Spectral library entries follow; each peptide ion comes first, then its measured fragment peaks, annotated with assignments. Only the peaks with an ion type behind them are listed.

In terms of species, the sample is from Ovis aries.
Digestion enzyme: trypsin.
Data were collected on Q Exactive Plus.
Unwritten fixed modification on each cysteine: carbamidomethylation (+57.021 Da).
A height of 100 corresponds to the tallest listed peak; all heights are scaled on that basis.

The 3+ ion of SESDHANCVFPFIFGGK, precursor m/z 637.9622
<pre>
133.043 = 15 "immonium C(cam)"
189.087 = 21 "a2"
217.082 = 20 "b2"
217.133 = 31 "FP-CO internal"
245.128 = 48 "FP internal"
261.156 = 30 "y3"
358.212 = 27 "PFI internal"
383.218 = 15 "y7²⁺"
408.224 = 71 "y4"
451.159 = 10 "b8²⁺"
505.279 = 10 "FPFI internal"
521.308 = 33 "y5"
556.199 = 12 "b5"
627.237 = 22 "b6"
668.376 = 28 "y6"
741.279 = 32 "b7"
765.428 = 100 "y7"
873.312 = 12 "a8"
901.309 = 54 "b8"
912.497 = 28 "y8"
1000.375 = 21 "b9"
</pre>
Conf.: 99%

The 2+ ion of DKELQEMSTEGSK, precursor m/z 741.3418
<pre>
129.102 = 100 "y1-H2O"
130.086 = 12 "y1-NH3"
147.113 = 17 "y1"
226.119 = 46 "b2-H2O"
227.102 = 7 "b2-NH3"
234.145 = 11 "y2"
244.129 = 35 "b2"
258.109 = 6 "QE internal"
291.166 = 38 "y3"
355.161 = 38 "b3-H2O"
371.191 = 9 "ELQ internal"
373.171 = 56 "b3"
402.199 = 8 "y4-H2O"
420.209 = 19 "y4"
458.260 = 6 "a4"
486.257 = 15 "b4"
521.256 = 24 "y5"
608.288 = 41 "y6"
683.830 = 6 "y12²⁺"
739.328 = 38 "y7"
850.359 = 11 "y8-H2O"
868.371 = 42 "y8"
978.419 = 9 "y9-H2O"
979.406 = 29 "y9-NH3"
996.429 = 35 "y9"
1109.514 = 39 "y10"
1220.551 = 7 "y11-H2O"
1238.558 = 25 "y11"
</pre>
Conf.: 99%